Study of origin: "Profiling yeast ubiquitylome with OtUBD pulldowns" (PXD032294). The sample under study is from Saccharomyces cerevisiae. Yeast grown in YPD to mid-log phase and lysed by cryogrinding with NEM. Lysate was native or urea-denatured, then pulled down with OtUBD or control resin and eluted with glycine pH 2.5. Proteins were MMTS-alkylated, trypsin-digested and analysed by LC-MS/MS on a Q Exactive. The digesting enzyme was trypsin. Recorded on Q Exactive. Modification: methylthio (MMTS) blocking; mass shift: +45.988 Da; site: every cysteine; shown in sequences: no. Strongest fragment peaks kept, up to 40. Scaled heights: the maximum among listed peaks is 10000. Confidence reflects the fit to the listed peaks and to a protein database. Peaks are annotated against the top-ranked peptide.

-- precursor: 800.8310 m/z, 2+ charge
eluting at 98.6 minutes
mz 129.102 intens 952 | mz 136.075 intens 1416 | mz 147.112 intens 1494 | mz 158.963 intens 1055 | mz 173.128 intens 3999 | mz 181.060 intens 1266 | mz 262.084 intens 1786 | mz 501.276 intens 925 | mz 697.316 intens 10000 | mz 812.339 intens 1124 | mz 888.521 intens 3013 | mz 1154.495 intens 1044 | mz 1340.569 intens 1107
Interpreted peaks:
mz,ion
697.316,y5
812.339,y6
1154.495,y9
262.084,b2
136.075,Y immonium
First choice: NM(+15.99)NAENVDPLCYR
Confidence: 90%
Alternatives: n/a
Mass error: -0.3 ppm; From protein: Activator of stress genes 1 (ASG1, P40467); Species: Saccharomyces cerevisiae